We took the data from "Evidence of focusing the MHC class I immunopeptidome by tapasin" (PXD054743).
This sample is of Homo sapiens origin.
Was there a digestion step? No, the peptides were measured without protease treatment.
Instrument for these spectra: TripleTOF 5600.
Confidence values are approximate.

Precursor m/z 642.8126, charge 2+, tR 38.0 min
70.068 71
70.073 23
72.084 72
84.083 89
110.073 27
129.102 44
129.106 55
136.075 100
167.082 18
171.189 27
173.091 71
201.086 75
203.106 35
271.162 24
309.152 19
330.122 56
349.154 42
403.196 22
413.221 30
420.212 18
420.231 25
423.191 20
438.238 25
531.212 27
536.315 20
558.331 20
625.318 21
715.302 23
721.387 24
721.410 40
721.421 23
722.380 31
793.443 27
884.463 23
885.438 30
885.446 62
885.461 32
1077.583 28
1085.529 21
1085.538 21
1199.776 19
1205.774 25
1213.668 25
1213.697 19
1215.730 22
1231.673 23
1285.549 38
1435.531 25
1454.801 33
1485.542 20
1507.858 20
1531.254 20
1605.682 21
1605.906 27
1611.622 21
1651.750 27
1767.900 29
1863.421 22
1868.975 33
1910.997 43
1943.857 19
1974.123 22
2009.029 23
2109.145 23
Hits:
- AEEAYNAVVRY 0.90
PTMs: none
Chemical formula: C57H85N15O19
Calculated monoisotopic mass: 1283.6146 Da
Precursor error: -3.1 ppm
Cleavages seen: 4 of 10
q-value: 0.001
Protein: Formin-like protein 3 (FMNL3, Q8IVF7)
Residues: 891-901
Precursor neutral mass: 1283.611 Da
Order not shown by the fragments: A1-E2, E3-A4, N6-A7, V8-Y11
What each peak is: 136.075 Imm-Y, 201.086 b2, 173.091 a2, 721.410 y6, 420.231 y3-NH3, 884.463 y7, 1085.538 b10-H2O, 536.315 y4